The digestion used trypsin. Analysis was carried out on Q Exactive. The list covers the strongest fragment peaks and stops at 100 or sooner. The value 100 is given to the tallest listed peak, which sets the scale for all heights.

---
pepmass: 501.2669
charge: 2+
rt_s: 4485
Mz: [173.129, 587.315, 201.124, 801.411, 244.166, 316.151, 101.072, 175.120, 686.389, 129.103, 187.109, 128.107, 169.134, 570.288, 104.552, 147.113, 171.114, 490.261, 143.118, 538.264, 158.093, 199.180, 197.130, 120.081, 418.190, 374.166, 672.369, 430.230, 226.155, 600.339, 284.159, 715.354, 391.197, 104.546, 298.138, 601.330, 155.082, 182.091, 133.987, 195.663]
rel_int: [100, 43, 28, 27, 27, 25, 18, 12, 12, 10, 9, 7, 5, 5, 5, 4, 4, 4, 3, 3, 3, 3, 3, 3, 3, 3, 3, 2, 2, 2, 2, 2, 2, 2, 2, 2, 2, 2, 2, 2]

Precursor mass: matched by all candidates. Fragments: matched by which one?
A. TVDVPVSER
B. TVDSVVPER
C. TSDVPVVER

A fits best. Matched b and y ions per candidate: 8 for A, 6 for B and 1 for C.

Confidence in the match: firm, 99%
Annotated peaks:
158.093,y1-NH3
169.134,int VP-CO
173.129,a2
175.120,y1
187.109,int VS
197.130,int VP
201.124,b2
284.159,int PVS
298.138,b3-H2O
316.151,b3
374.166,y3-NH3
391.197,y3
490.261,y4
570.288,y5-NH3
587.315,y5
686.389,y6
801.411,y7